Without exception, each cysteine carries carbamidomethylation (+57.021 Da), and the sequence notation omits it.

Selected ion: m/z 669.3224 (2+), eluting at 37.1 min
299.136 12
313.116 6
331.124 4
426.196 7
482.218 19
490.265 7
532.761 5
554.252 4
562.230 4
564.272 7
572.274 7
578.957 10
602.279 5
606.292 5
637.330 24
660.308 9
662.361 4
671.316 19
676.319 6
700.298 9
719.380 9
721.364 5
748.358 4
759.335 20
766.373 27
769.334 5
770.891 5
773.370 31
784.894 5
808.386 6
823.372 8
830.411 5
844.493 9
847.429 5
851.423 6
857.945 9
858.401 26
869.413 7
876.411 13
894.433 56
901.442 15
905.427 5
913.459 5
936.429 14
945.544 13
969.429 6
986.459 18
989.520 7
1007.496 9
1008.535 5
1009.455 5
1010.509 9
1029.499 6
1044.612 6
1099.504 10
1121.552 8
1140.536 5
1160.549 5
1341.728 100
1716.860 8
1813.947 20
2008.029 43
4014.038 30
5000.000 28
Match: ESNIQEFSVER
Assignment confidence: 99%
Chemical formula: C56H88N16O22; Calculated mass: 1336.6259 Da; Precursor mass error: +3.2 ppm; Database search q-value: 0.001
Matched peaks: 490.265 [y4], 637.330 [y5], 766.373 [y6], 894.433 [y7], 1007.496 [y8], 1121.552 [y9], 331.124 [b3], 572.274 [b5], 748.358 [y6-H2O], 876.411 [y7-H2O], 989.520 [y8-H2O], 313.116 [b3-H2O], 426.196 [b4-H2O], 554.252 [b5-H2O], 660.308 [parent-H2O^2]

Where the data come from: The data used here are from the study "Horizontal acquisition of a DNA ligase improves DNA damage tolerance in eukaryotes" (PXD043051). Biological source: Adineta vaga. Sample conditions: material: whole animal soluble protein extract. The digest was prepared with trypsin. Mass spectrometer used: timsTOF Pro.